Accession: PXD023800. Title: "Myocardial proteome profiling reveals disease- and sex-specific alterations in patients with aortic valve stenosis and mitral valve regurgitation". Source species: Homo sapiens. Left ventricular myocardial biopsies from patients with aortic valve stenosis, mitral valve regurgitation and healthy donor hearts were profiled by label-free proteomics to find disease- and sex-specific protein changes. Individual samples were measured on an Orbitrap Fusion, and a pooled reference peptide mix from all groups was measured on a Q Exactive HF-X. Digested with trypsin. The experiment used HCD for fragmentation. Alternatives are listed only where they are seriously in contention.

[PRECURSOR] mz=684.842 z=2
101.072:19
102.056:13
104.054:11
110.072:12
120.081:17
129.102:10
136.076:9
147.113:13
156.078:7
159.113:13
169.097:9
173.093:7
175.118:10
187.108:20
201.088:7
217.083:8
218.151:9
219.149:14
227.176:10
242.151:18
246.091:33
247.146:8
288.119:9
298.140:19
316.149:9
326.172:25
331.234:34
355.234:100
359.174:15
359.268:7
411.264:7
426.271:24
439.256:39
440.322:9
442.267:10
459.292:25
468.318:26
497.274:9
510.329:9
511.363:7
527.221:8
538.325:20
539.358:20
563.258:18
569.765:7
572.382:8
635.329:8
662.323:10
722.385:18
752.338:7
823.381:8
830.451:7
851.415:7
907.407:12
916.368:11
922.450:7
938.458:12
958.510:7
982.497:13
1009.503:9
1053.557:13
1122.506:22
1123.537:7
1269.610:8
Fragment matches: 497.274 -> y4; 982.497 -> y8; 1269.610 -> y11; 187.108 -> b2; 316.149 -> b3; 569.765 -> b10(2+); 169.097 -> b2-18; 298.140 -> b3-18; 159.113 -> a2; 101.072 -> imm. Q; 102.056 -> imm. E; 110.072 -> imm. H
Top candidate: VSEATQQQHEVL
Confidence: good
PTMs: none; Calculated mass: 1367.6681 Da; Explained intensity: 16%; Cleavages seen: 6 of 11; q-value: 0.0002; Neutral mass: 1367.669 Da; Peptide ends: one end was not made by the enzyme; Residues whose order the peaks leave open: T5-Q8, H9-E10, V11-L12